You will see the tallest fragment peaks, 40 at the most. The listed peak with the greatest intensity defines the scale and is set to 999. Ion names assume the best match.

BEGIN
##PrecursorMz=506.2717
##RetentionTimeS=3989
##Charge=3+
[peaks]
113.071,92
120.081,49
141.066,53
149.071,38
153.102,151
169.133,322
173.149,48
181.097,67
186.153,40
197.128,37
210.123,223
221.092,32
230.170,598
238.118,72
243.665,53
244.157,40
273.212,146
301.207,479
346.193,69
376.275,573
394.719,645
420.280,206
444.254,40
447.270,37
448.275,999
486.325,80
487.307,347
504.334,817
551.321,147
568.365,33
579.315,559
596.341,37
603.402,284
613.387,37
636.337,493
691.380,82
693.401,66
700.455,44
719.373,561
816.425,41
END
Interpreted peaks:
ion	m/z
immonium F	120.08
PV-CO internal	169.13
PV internal	197.13
cleaved tag	230.17
y2-NH3++	244.16
a1	273.21
b1	301.21
y1	376.28
a2	420.28
b2	448.28
y2-H2O	486.33
y2-NH3	487.31
y2	504.33
a3	551.32
b3	579.32
y3	603.40
b4	636.34
y4	700.46
b5-H3PO4	719.37
b6-H3PO4	816.43
Best hit: (+229.16)-AFMGT(+79.97)PVQK(+229.16)
How sure: 99%
Also possible: n/a
Mods: a TMT 6/10/11-plex tag on the N-terminus, phosphorylation on T5 and a TMT 6/10/11-plex tag on K9
Chemical formula: C60[13C]8H112N13[15N]2O19PS
Mass error: +0.4 ppm
Intensity explained: 78%
Protein: Proliferation marker protein Ki-67 (MKI67, P46013)
Precursor neutral mass: 1515.793 Da

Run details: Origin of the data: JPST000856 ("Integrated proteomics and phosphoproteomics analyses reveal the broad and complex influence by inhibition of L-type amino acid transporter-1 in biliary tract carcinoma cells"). The sample was taken from Homo sapiens. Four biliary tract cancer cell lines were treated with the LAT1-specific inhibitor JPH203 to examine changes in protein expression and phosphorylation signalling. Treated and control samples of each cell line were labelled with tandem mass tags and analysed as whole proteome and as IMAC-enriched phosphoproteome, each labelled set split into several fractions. Sample details: strain: HuCCT1; material: biliary tract cancer cells; extract: IMAC phosphopeptide enrichment. Protease for the digest: trypsin. Spectra were acquired on Q Exactive.